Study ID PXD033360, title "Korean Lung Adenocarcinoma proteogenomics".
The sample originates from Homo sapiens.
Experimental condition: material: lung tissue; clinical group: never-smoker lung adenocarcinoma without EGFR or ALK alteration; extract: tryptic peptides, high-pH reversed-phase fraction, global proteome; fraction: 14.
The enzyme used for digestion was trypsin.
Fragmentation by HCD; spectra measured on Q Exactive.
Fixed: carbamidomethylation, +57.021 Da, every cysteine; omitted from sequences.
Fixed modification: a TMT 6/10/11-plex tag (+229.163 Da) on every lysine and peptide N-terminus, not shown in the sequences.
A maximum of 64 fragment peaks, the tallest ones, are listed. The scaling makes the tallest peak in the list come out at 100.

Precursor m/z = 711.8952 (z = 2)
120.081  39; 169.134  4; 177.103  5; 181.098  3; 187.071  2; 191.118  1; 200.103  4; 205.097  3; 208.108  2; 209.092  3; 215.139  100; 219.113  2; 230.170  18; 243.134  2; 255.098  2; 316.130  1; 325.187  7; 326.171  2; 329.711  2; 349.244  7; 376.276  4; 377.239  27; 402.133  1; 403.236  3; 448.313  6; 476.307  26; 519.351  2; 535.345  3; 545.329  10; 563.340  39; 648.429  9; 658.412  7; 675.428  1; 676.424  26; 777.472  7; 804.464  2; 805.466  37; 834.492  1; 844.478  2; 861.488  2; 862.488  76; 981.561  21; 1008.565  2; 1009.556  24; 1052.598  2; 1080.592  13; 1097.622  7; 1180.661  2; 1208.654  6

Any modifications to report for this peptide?
No.

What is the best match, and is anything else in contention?
#1 FVSLEGFAQPV (confidence 99%)

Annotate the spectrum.
m/z 215.139: y(2)
m/z 377.239: b(1)
m/z 476.307: b(2)
m/z 563.340: b(3)
m/z 676.424: b(4)
m/z 805.466: b(5)
m/z 862.488: b(6)
m/z 1009.556: b(7)
m/z 1080.592: b(8)
m/z 1208.654: b(9)
m/z 325.187: y(3)-H2O
m/z 326.171: y(3)-NH3
m/z 545.329: b(3)-H2O
m/z 658.412: b(4)-H2O
m/z 844.478: b(6)-H2O
m/z 349.244: a(1)
m/z 448.313: a(2)
m/z 535.345: a(3)
m/z 648.429: a(4)
m/z 777.472: a(5)
m/z 834.492: a(6)
m/z 981.561: a(7)
m/z 1052.598: a(8)
m/z 1180.661: a(9)
m/z 177.103: internal-GF-CO
m/z 187.071: internal-EG
m/z 191.118: internal-FA-CO
m/z 200.103: internal-AQ
m/z 205.097: internal-GF
m/z 219.113: internal-FA
m/z 243.134: internal-LE
m/z 120.081: imm. F
m/z 230.170: tag ion

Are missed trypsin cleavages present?
Count: 0.

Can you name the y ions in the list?
y2.

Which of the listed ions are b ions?
b1, b2, b3, b4, b5, b6, b7, b8 and b9.